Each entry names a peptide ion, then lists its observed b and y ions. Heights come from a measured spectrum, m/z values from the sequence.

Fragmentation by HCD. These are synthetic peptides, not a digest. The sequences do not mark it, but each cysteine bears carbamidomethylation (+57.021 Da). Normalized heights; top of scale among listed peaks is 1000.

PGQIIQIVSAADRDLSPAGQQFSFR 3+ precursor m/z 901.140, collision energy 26
283.140; 778 = b3
396.224; 667 = b4
509.308; 333 = b5
519.262; 222 = y9++
637.367; 222 = b6
750.451; 222 = b7
754.884; 111 = y13++
832.952; 111 = b16++
847.916; 111 = y15++
883.434; 222 = y16++
926.950; 556 = y17++
976.485; 667 = y18++
1033.027; 556 = y19++
1037.516; 222 = y9
1097.056; 1000 = y20++
1153.598; 1000 = y21++
1210.140; 333 = y22++
1302.680; 111 = y24++

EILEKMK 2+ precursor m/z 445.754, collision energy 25
147.113; 170 = y1
243.134; 260 = b2
278.153; 100 = y2
324.691; 270 = y5++
381.233; 90 = y6++
406.248; 190 = y3
485.261; 20 = b4
535.291; 440 = y4
613.356; 20 = b5
648.375; 1000 = y5
744.396; 70 = b6
761.459; 20 = y6

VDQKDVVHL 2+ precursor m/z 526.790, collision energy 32
132.102; 90 = y1
215.103; 220 = b2
269.161; 1000 = y2
343.161; 90 = b3
355.713; 50 = y6++
368.229; 170 = y3
419.743; 250 = y7++
461.243; 230 = b8++
467.298; 130 = y4
471.256; 50 = b4
477.256; 510 = y8++
582.325; 400 = y5
586.283; 200 = b5
685.352; 350 = b6
710.420; 360 = y6
784.420; 410 = b7
838.478; 110 = y7
921.479; 30 = b8
953.505; 180 = y8

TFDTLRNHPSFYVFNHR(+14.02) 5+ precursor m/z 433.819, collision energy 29
163.600; 110 = y2++
189.135; 350 = y1
220.622; 80 = y3++
249.123; 70 = b2
294.156; 160 = y4++
326.194; 360 = y2
343.690; 90 = y5++
364.150; 20 = b3
394.201; 390 = y9+++
425.222; 120 = y6++
440.236; 880 = y3
498.756; 80 = y7++
542.272; 190 = y8++
585.289; 110 = b10++
587.305; 1000 = y4
590.799; 160 = y9++
601.313; 70 = y14+++
639.655; 50 = y15+++
658.823; 50 = b11++
659.328; 60 = y10++
686.373; 320 = y5
716.349; 20 = y11++
740.354; 90 = b12++
848.426; 80 = b7
849.437; 210 = y6
996.505; 80 = y7
1083.537; 70 = y8

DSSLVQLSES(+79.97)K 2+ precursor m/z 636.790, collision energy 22
203.066; 140 = b2
290.098; 150 = b3
314.111; 80 = y2
403.182; 360 = b4
443.154; 70 = y3
502.251; 480 = b5
530.186; 460 = y4
535.760; 190 = y9++
630.309; 140 = b6
643.270; 420 = y5
743.393; 180 = b7
771.328; 330 = y6
830.425; 60 = b8
870.397; 1000 = y7
983.481; 260 = y8
1070.513; 200 = y9

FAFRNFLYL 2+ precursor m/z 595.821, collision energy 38
132.102; 290 = y1
219.113; 120 = b2
295.165; 420 = y2
366.181; 30 = b3
392.200; 30 = b6++
522.282; 170 = b4
636.325; 450 = b5
783.394; 1000 = b6
825.462; 50 = y6
896.478; 780 = b7
972.530; 170 = y7
1043.567; 60 = y8
1059.541; 100 = b8

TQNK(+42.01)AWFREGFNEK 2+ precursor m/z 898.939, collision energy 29
147.113; 1000 = y1
230.114; 770 = b2
276.155; 130 = y2
344.156; 110 = b3
390.198; 80 = y3
514.262; 350 = b4
537.267; 90 = y4
585.299; 280 = b5
594.288; 130 = y5
723.331; 100 = y6
784.386; 470 = y12++
879.432; 300 = y7
1026.500; 420 = y8
1212.580; 570 = y9
1260.612; 90 = b10
1283.617; 640 = y10
1407.680; 90 = b11
1453.722; 110 = y11
1567.765; 230 = y12

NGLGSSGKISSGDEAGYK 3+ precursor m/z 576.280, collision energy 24
172.072; 121 = b2
285.156; 212 = b3
567.277; 151 = y5
606.299; 30 = y12++
649.815; 91 = y13++
693.331; 121 = y14++
721.842; 1000 = y15++
739.326; 61 = y7
778.384; 182 = y16++
806.894; 91 = y17++
826.358; 61 = y8
913.390; 61 = y9

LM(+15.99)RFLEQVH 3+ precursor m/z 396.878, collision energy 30
156.077; 1000 = y1
209.118; 30 = b3++
255.145; 200 = y2
282.652; 40 = b4++
383.204; 40 = y3
403.715; 10 = b6++
417.228; 70 = b3
464.754; 110 = y7++
512.246; 130 = y4
538.271; 270 = y8++
564.296; 110 = b4
625.330; 30 = y5
677.380; 30 = b5
772.399; 10 = y6
806.423; 30 = b6
934.482; 10 = b7

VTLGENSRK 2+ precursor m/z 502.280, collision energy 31
147.113; 146 = y1
201.123; 418 = b2
345.680; 182 = y6++
390.246; 36 = y3
402.222; 582 = y7++
452.746; 527 = y8++
504.289; 127 = y4
633.331; 146 = y5
690.353; 1000 = y6
803.437; 836 = y7
904.485; 218 = y8